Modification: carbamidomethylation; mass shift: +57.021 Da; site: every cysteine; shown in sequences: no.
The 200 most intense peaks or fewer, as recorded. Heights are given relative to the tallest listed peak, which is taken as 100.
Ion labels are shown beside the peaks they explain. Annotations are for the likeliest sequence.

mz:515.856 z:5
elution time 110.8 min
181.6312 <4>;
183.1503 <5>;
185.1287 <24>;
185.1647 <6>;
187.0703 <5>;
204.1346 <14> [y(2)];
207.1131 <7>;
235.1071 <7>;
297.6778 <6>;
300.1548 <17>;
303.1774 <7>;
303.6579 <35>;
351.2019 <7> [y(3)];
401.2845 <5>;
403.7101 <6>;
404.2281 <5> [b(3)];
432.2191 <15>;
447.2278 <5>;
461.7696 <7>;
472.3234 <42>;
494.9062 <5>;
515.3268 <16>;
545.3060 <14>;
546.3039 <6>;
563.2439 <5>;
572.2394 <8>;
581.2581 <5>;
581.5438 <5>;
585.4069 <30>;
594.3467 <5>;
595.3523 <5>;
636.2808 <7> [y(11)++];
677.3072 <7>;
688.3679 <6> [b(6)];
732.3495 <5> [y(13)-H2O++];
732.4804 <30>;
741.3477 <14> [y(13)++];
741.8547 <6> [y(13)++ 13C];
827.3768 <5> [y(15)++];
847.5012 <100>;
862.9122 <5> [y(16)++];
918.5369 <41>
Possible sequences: {"FKQVNAYATAPLFYSVGDTLFGK, carrying a calcium ion in place of two protons (+37.947 Da) at an undetermined site": "40%"}
Neutral mass: 2574.244 Da

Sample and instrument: Source organism: Streptococcus mutans serotype C. Conditions of this sample: material: cytoplasmic membrane; medium: Terleckyj defined medium; genotype: wild type. The enzyme used for digestion was trypsin. Data acquired on Q Exactive HF.